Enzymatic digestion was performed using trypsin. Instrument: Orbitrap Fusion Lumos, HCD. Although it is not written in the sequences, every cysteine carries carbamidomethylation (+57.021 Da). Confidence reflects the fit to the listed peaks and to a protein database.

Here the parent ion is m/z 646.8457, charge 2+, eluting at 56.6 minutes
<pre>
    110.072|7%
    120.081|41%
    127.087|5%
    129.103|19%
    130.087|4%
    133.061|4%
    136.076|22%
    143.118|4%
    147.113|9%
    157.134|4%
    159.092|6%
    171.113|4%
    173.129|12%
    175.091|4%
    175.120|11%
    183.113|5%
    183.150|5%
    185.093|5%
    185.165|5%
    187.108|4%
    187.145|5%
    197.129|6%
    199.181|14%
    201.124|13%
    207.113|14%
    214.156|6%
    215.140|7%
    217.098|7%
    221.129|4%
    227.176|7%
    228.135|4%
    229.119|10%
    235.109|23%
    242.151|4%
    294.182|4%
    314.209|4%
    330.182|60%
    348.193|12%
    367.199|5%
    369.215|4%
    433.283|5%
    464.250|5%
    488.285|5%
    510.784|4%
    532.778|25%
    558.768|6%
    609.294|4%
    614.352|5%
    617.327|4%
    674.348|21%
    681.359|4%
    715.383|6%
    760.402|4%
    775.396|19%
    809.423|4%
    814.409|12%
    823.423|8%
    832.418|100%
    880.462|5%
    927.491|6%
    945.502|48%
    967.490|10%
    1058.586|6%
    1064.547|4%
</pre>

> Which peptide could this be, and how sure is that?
{"FSILGTGEELAR": "99%"}

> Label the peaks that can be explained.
{"y8+": 832.418, "b3-H2O+": 330.182, "y9+": 945.502, "imm. F": 120.081, "b2+": 235.109, "y6+": 674.348, "y7+": 775.396, "a2+": 207.113, "IL-CO internal": 199.181, "SI internal": 201.124, "y8-H2O+": 814.409, "b3+": 348.193, "SI-CO internal": 173.129, "y1+": 175.120, "b2-H2O+": 217.098, "IL internal": 227.176, "y9-H2O+": 927.491, "y10+": 1058.586, "y9-H2O++": 464.250, "SI-H2O internal": 183.113, "y4+": 488.285, "LG-CO internal": 143.118, "LG internal": 171.113, "SIL internal": 314.209, "y5+": 617.327}